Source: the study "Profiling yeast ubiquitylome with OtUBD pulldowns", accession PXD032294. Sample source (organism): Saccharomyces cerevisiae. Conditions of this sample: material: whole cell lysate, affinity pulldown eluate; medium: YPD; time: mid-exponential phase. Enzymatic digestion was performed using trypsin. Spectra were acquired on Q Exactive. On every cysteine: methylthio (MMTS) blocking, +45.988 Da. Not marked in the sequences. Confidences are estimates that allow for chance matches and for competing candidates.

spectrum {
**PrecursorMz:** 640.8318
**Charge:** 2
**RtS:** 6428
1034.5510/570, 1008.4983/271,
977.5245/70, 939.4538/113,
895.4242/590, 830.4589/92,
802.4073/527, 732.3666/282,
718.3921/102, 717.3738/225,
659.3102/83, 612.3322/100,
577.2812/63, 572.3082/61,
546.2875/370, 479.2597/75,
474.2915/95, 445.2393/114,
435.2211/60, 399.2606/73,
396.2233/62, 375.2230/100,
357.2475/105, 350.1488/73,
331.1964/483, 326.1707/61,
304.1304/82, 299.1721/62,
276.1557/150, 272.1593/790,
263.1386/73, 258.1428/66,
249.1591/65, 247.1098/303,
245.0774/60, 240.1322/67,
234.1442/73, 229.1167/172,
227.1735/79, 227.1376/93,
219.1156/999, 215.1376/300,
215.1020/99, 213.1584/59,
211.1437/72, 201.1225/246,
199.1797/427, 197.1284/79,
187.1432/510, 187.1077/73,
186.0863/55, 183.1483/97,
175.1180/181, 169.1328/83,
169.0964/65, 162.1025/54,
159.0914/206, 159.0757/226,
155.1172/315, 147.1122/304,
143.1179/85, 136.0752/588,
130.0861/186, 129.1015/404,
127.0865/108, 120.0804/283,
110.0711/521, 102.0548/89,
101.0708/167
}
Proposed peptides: {"M(+15.99)VGFLNEVVEK": "almost certain"}
Formula: C57H93N13O18S
Monoisotopic mass: 1279.6482 Da
Matched intensity: 30%
Cleavages seen: 8 of 10
Protein: V-type proton ATPase subunit a, Golgi isoform (STV1, P37296)
Taxon: Saccharomyces cerevisiae
Residues whose order the peaks leave open: M1-V2, N6-E7
Labelled peaks: imm E = 102.0548; imm F = 120.0804; y1-H2O+ = 129.1015; y1-NH3+ = 130.0861; y1+ = 147.1122; a2+ = 219.1156; b3-CH4SO+ = 240.1322; b2+ = 247.1098; y2-H2O+ = 258.1428; y2+ = 276.1557; b3+ = 304.1304; y3+ = 375.2230; y4+ = 474.2915; y6+ = 717.3738; y7+ = 830.4589; y8+ = 977.5245; y9+ = 1034.5510